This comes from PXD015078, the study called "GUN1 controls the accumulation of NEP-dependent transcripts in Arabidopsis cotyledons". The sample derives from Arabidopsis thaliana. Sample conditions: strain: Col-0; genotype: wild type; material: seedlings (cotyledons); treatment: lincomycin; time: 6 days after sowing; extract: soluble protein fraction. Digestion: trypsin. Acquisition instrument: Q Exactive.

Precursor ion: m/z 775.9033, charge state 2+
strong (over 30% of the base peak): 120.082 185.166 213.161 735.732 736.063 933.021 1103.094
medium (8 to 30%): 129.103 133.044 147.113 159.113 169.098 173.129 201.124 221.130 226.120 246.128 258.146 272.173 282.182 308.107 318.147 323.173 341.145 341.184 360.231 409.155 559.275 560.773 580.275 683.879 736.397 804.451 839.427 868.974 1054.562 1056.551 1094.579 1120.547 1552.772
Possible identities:
* IVFAPLM[+15.9949]GFPADEK (more likely than not, 75%)
Precursor neutral mass: 1549.792 Da
Ions assigned:
m/z 147.113: y1
m/z 559.275: y5
m/z 1120.547: y10
m/z 560.773: y10(2+)
m/z 213.161: b2
m/z 360.231: b3
m/z 129.103: y1-18
m/z 258.146: y2-18
m/z 185.166: a2
m/z 282.182: APL internal
m/z 120.082: immonium F